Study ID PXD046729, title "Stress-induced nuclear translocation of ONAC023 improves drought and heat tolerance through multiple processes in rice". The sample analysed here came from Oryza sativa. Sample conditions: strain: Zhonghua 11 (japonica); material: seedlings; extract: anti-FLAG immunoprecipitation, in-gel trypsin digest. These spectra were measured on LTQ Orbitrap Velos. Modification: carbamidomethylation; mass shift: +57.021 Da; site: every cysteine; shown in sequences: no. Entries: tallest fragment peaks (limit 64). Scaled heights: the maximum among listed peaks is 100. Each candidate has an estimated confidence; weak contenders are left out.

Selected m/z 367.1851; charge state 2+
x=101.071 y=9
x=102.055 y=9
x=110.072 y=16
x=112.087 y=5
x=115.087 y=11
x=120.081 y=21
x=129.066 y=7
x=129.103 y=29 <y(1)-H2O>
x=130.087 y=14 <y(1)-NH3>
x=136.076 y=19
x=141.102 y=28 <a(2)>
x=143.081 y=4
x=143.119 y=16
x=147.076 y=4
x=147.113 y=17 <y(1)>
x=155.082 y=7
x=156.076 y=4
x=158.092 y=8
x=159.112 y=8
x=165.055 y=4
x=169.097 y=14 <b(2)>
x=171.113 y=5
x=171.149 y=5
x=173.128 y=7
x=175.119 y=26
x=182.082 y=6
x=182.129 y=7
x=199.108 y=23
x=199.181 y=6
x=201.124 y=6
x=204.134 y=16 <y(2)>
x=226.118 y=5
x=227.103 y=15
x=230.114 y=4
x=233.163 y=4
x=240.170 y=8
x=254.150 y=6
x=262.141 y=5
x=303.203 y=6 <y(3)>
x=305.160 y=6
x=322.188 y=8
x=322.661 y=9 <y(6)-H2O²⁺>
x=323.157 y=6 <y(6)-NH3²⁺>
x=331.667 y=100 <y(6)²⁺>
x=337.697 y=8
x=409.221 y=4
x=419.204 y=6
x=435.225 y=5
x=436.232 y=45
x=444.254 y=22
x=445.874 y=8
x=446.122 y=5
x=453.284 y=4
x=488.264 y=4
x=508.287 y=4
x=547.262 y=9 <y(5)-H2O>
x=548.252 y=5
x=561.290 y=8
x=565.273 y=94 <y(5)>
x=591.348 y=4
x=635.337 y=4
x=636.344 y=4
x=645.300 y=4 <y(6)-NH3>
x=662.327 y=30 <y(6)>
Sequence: APDM[+15.9949]VGK
Match probability: 99%
Modified residues: oxidation on M4
Formula: C30H52N8O11S
Calculated mass: 732.3476 Da
Precursor error: +10.9 ppm
Matched intensity: 46%
Measured neutral mass: 732.356 Da